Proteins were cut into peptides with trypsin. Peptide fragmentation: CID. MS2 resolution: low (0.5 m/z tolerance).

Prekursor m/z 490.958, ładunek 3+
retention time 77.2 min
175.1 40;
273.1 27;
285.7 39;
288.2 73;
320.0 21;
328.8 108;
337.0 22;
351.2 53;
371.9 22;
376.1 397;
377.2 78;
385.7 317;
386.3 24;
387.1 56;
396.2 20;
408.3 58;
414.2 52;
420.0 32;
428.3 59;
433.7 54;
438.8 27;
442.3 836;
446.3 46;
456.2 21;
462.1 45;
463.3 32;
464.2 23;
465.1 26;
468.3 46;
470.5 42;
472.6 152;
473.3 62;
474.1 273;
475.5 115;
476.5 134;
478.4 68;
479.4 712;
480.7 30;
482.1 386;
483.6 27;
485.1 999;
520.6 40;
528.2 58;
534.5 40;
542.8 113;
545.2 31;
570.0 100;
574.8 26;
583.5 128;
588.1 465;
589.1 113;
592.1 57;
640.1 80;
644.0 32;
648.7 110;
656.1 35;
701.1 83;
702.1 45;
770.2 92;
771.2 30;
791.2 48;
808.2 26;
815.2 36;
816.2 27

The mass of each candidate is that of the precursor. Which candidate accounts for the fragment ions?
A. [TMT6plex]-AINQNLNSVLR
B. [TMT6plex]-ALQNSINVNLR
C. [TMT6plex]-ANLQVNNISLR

Best fit: A
b and y ions matched in the spectrum: 14 for A, 8 for B and 7 for C.

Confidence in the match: 99%
Interpreted peaks: 485.1 [p-H2O 3+], 442.3 [b6 2+], 588.1 [y5], 385.7 [b5 2+], 474.1 [y4], 472.6 [y8 2+], 589.1 [y5 isotope], 542.8 [b8 2+], 648.7 [b10 2+], 328.8 [b4 2+], 770.2 [b5], 701.1 [y6], 640.1 [b10-H2O 2+ or b10-NH3 2+], 528.2 [b3], 592.1 [b9 2+], 387.1 [y3], 351.2 [y6 2+], 414.2 [b2], 702.1 [y6 isotope], 815.2 [y7], 771.2 [b5 isotope], 273.1 [a1]